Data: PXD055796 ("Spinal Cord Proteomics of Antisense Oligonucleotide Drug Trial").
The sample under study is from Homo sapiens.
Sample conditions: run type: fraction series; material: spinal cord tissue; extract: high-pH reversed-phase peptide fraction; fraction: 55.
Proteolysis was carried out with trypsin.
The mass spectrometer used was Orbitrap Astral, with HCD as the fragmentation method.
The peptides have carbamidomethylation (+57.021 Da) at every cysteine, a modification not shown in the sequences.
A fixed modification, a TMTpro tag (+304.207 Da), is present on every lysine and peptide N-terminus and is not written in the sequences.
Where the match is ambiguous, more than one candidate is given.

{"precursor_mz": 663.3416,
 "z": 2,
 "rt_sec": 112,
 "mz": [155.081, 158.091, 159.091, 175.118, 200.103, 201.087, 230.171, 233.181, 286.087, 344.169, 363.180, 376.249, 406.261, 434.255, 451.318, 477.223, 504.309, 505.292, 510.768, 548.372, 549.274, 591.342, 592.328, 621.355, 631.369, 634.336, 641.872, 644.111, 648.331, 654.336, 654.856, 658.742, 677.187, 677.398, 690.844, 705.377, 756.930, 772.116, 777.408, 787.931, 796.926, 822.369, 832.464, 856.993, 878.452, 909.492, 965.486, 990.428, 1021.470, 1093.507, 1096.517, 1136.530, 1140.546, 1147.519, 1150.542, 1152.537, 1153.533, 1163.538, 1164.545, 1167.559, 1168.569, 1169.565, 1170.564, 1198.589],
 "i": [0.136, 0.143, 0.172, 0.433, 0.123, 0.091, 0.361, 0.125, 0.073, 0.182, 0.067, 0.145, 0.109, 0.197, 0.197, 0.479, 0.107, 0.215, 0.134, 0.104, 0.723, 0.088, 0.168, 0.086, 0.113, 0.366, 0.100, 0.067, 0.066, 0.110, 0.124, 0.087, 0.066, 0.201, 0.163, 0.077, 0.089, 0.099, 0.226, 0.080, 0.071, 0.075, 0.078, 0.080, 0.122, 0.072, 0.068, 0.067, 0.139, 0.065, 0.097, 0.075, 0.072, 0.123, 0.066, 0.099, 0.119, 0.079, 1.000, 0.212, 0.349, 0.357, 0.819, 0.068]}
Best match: AQSADTSWR (secure, 99%)
Monoisotopic mass: 1324.6696 Da; Precursor mass error: -0.7 ppm; Species: Homo sapiens
Matched peaks: 175.118 -> y1, 549.274 -> y4, 822.369 -> y7, 376.249 -> b1, 504.309 -> b2, 591.342 -> b3, 777.408 -> b5, 878.452 -> b6, 965.486 -> b7, 158.091 -> y1-NH3, 344.169 -> y2-NH3, 654.336 -> p-H2O(2+), 159.091 -> Imm-W